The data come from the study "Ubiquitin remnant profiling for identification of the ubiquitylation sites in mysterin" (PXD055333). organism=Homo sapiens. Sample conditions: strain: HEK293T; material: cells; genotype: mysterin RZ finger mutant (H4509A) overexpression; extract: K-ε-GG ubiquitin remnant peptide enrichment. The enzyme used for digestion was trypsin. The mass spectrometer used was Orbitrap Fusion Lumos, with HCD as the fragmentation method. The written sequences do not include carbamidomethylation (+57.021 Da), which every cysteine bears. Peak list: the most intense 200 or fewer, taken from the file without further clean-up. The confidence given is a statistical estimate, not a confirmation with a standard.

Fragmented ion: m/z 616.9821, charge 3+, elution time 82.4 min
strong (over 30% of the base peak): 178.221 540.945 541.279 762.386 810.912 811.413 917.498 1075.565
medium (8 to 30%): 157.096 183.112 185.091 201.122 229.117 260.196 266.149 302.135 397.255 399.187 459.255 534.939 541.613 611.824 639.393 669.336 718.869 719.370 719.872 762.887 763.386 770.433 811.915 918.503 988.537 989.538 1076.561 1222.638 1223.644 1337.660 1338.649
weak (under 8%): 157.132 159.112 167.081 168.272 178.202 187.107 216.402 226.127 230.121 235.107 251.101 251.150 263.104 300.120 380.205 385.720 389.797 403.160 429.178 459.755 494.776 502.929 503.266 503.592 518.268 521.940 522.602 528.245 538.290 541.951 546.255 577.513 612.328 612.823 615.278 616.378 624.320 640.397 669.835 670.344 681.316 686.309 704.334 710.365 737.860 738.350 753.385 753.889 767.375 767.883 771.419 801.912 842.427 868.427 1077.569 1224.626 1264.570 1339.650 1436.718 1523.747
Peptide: LDPSVDFSAFMK[GG]HLK
Assignment confidence: 99%
Close rivals: n/a
PTMs: a diglycine remnant of ubiquitin on K12; Chemical formula: C84H129N21O24S; Monoisotopic mass: 1847.9240 Da; Share of listed intensity explained: 81%; Cleavages seen: 13 of 14; Source protein: E3 ubiquitin-protein ligase RNF213 (RNF213, Q63HN8); Taxon: Homo sapiens; Measured neutral mass: 1847.924 Da
Annotated peaks: y2 +LK 260.196 | y3 +H 397.255 | y4 +K[GG] 639.393 | y5 +M 770.433 | y5^2+ 385.720 | y6 +F 917.498 | y6^2+ 459.255 | y7 +A 988.537 | y7^2+ 494.776 | y8 +S 1075.565 | y8^2+ 538.290 | y9 +F 1222.638 | y9^2+ 611.824 | y10 +D 1337.660 | y10^2+ 669.336 | y11 +V 1436.718 | y11^2+ 718.869 | y12 +S 1523.747 | y12^2+ 762.386 | y13^2+ +P 810.912 | y13^3+ 540.945 | y14^2+ +D 868.427 | b2 +LD 229.117 | y11-17^2+ 710.365 | y12-18^2+ 753.385 | y13-18^2+ 801.912 | a2 201.122 | internal PS-28 157.096 | internal SV-28 159.112 | internal PS-18 167.081 | internal PS 185.091 | internal SV 187.107 | internal FS 235.107 | internal HL 251.150 | internal DF 263.104 | internal DPS 300.120 | internal SVD 302.135 | internal K[GG]H 380.205 | internal DPSV 399.187 | internal PSVDF 546.255 | b2 isotope 230.121 | y6^2+ isotope 459.755 | y13^3+ isotope 541.279 | y13^3+ 2nd isotope 541.613 | y13^3+ 3rd isotope 541.951 | y9^2+ isotope 612.328 | y4 isotope 640.397 | y10^2+ isotope 669.835 | y11^2+ isotope 719.370 | y11^2+ 2nd isotope 719.872 | y12-18^2+ isotope 753.889 | y12^2+ isotope 762.887 | y12^2+ 2nd isotope 763.386 | y13^2+ isotope 811.413 | y13^2+ 2nd isotope 811.915 | y6 isotope 918.503 | y7 isotope 989.538 | y8 isotope 1076.561 | y8 2nd isotope 1077.569 | y9 isotope 1223.644